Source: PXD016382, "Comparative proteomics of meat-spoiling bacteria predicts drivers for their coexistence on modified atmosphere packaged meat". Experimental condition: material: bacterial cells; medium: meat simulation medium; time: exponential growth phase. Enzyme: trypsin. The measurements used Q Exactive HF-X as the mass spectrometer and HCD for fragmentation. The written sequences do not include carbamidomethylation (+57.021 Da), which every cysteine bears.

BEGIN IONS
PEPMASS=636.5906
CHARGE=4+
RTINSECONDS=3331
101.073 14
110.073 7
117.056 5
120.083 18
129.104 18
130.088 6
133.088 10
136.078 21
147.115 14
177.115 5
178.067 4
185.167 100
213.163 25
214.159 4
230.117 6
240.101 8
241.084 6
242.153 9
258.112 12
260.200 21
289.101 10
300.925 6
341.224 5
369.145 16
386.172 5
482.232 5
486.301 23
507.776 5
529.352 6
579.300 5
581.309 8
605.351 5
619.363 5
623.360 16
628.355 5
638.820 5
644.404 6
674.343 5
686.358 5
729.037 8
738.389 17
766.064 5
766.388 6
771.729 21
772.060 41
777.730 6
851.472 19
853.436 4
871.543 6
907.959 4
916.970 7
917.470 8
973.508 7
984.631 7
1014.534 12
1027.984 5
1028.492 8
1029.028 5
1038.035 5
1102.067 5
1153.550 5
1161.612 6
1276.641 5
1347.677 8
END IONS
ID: VIQEQIEDKIADFYLDHPEIK [0.99]
PTMs: none | Elemental formula: C116H179N27O37 | Theoretical neutral mass: 2542.2955 Da | Bonds covered: 14 of 20 | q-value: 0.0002 | Species: Carnobacterium maltaromaticum
Peak labels: {"imm(Q)": 101.07, "imm(H)": 110.07, "imm(F)": 120.08, "y1-H2O": 129.10, "y1-NH3": 130.09, "imm(Y)": 136.08, "y1": 147.12, "a2": 185.17, "b2": 213.16, "internal IQ-CO": 214.16, "internal QE-CO": 230.12, "internal QE-H2O": 240.10, "internal IQ": 242.15, "internal QE": 258.11, "y2": 260.20, "b3": 341.22, "internal QEQ": 386.17, "y4": 486.30, "y8²⁺": 507.78, "y9²⁺": 581.31, "y5-H2O": 605.35, "y5": 623.36, "y10²⁺": 638.82, "y11²⁺": 674.34, "y6": 738.39, "y19³⁺": 777.73, "y7": 851.47, "y15-H2O²⁺": 907.96, "y15²⁺": 916.97, "y15²⁺ M+1": 917.47, "y16²⁺": 973.51, "y8": 1014.53, "y17-NH3²⁺": 1029.03, "y18²⁺": 1102.07, "y9": 1161.61, "y10": 1276.64, "y11": 1347.68}